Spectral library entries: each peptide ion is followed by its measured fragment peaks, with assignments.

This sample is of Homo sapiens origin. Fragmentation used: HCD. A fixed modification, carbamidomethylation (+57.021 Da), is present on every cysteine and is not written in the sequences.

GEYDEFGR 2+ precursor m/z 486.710
m=119.050;h=2
m=120.082;h=6 imm. F
m=124.040;h=9
m=129.103;h=2
m=136.076;h=81 imm. Y
m=141.066;h=31
m=142.051;h=2
m=158.094;h=6 y1-NH3
m=159.077;h=45 a2
m=170.046;h=1
m=171.150;h=1
m=175.120;h=10 y1
m=187.072;h=31 b2
m=199.146;h=1
m=202.086;h=1
m=205.097;h=1 int. FG
m=207.115;h=1
m=215.115;h=6 y2-NH3
m=217.083;h=1 int. DE-CO
m=232.141;h=15 y2
m=233.094;h=5
m=244.166;h=5
m=245.079;h=7 int. DE
m=247.109;h=7
m=251.104;h=9 int. YD-CO
m=254.094;h=1
m=255.020;h=2
m=259.108;h=1
m=263.099;h=1
m=279.098;h=19 int. YD
m=287.105;h=2
m=305.115;h=2
m=330.323;h=1
m=350.136;h=1 b3
m=362.185;h=5 y3-NH3
m=379.210;h=50 y3
m=379.258;h=2
m=384.670;h=1 y6-H2O^2+
m=385.167;h=1 y6-NH3^2+
m=390.131;h=2 int. EYD-H2O
m=393.676;h=4 y6^2+
m=394.180;h=6
m=399.824;h=2
m=408.142;h=6 int. EYD
m=440.159;h=1
m=449.172;h=1 int. DEFG
m=454.238;h=2
m=455.968;h=2
m=473.208;h=1
m=477.231;h=1
m=477.705;h=5 parent-H2O^2+
m=490.245;h=15 y4-H2O
m=491.240;h=5
m=496.999;h=4
m=508.254;h=74 y4
m=523.230;h=4
m=571.214;h=1
m=588.258;h=1
m=605.273;h=4 y5-H2O
m=606.261;h=2
m=623.281;h=92 y5
m=768.331;h=2 y6-H2O
m=769.320;h=2 y6-NH3
m=786.344;h=100 y6
ID confidence: very strong, 99%

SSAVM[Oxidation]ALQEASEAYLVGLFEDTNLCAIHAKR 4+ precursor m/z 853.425
m=101.072;h=11 imm. Q
m=102.055;h=18 imm. E
m=110.072;h=14 imm. H
m=119.050;h=5
m=120.081;h=65 imm. F
m=129.067;h=6
m=129.102;h=31
m=136.076;h=100 imm. Y
m=138.055;h=6
m=143.118;h=16 int. AV-CO
m=147.113;h=8
m=155.082;h=7
m=157.061;h=5 b2-H2O
m=171.113;h=8 int. AV
m=175.119;h=34 y1
m=183.076;h=5 int. EA-H2O
m=185.165;h=13 int. LV-CO
m=186.124;h=10
m=199.072;h=15 int. SE-H2O
m=201.087;h=6 int. EA
m=201.124;h=6
m=207.113;h=7 int. AY-CO
m=212.103;h=10
m=213.160;h=8 int. LV
m=215.139;h=6
m=217.082;h=14 int. SE
m=219.080;h=7 int. M[Oxidation]A
m=228.098;h=15 b3-H2O
m=233.129;h=8
m=233.165;h=8 int. LF-CO
m=235.108;h=9 int. AY
m=241.081;h=5
m=242.150;h=9 int. LQ
m=244.166;h=9
m=246.109;h=8 b3
m=249.123;h=7 int. FE-CO
m=249.160;h=12 int. YL-CO
m=258.108;h=9 int. QE
m=261.124;h=12
m=261.159;h=5 int. LF
m=268.165;h=5
m=270.108;h=8 int. EAS-H2O
m=270.181;h=13 int. LVG
m=272.171;h=7
m=276.134;h=8
m=277.118;h=9 int. FE
m=277.155;h=8 int. YL
m=288.119;h=13 int. EAS
m=303.214;h=9 y2
m=317.183;h=5 a4
m=318.183;h=6 int. GLF
m=325.187;h=5
m=329.146;h=6 int. QEA
m=345.180;h=7 b4
m=348.193;h=5 int. AYL
m=374.207;h=5
m=374.252;h=19 y3
m=392.146;h=8 int. FED
m=431.230;h=7 int. VM[Oxidation]AL
m=467.222;h=7
m=492.211;h=6 b5
m=502.741;h=6
m=511.311;h=36 y4
m=545.237;h=7 b6-H2O
m=546.249;h=5
m=563.252;h=9 b6
m=592.324;h=8 y10^2+
m=601.774;h=6
m=624.397;h=11 y5
m=649.833;h=7 y11^2+
m=658.316;h=5 b7-H2O
m=676.332;h=12 b7
m=695.433;h=13 y6
m=714.353;h=11 y12^2+
m=767.940;h=10
m=787.891;h=22 y13^2+
m=804.389;h=8 b8
m=821.464;h=8
m=844.425;h=8 y14^2+
m=855.464;h=29 y7
m=864.430;h=5 y15-NH3^2+
m=872.945;h=38 y15^2+
m=920.532;h=10
m=922.478;h=16 y16^2+
m=933.430;h=8 b9
m=968.554;h=11 y8
m=970.538;h=5
m=979.025;h=6 y17^2+
m=979.531;h=9 y17^2+ M+1
m=1004.475;h=10 b10
m=1019.601;h=6
m=1053.059;h=5
m=1082.592;h=11 y9
m=1090.644;h=9
m=1092.677;h=6
m=1161.676;h=14
m=1183.636;h=11 y10
m=1291.588;h=7 b13
m=1298.667;h=10 y11
m=1427.707;h=9 y12
ID confidence: very strong, 99%

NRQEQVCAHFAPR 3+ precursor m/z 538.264
m=110.071;h=100 imm. H
m=110.772;h=3
m=112.087;h=4 imm. R-NH3
m=120.080;h=16 imm. F
m=120.698;h=4
m=129.102;h=39
m=130.086;h=6
m=133.043;h=31 imm. C(cam)
m=136.076;h=33
m=141.100;h=3
m=147.112;h=5
m=149.044;h=8
m=151.086;h=4
m=166.061;h=4
m=167.055;h=22
m=175.119;h=21 y1
m=181.109;h=4 int. AH-CO
m=183.112;h=4
m=186.088;h=4
m=195.112;h=4
m=209.101;h=4 int. AH
m=223.062;h=4
m=239.094;h=7
m=271.148;h=5 b2
m=272.170;h=16 y2
m=273.142;h=14
m=281.049;h=6
m=299.061;h=70
m=301.058;h=97
m=314.171;h=41 y5^2+
m=320.143;h=5 b5-NH3^2+
m=328.658;h=17 b5^2+
m=343.209;h=41 y3
m=346.973;h=6
m=349.691;h=4 y6^2+
m=359.028;h=6
m=361.023;h=8
m=378.194;h=5 b6^2+
m=417.034;h=50
m=418.030;h=5
m=420.716;h=4
m=428.852;h=15
m=429.703;h=9 y7^2+
m=446.861;h=9
m=452.836;h=5
m=457.806;h=20
m=458.868;h=4
m=486.890;h=4
m=487.554;h=5
m=489.536;h=6
m=490.276;h=66 y4
m=492.887;h=14
m=501.892;h=8
m=505.103;h=5
m=507.567;h=15
m=511.219;h=4 b4-NH3
m=518.210;h=4
m=523.227;h=7
m=528.253;h=26 b4
m=531.911;h=5
m=532.584;h=15 parent-NH3^3+
m=533.253;h=15
m=548.256;h=7
m=548.760;h=7
m=562.252;h=14 b9^2+
m=627.336;h=33 y5
m=656.310;h=39 b5
m=698.373;h=20 y6
m=698.777;h=5
m=727.389;h=9
m=755.377;h=21 b6
m=858.410;h=27 y7
m=859.401;h=15
m=915.405;h=5 b7
m=958.449;h=21 a8
m=969.417;h=5 b8-NH3
m=986.440;h=25 b8
ID confidence: very strong, 99%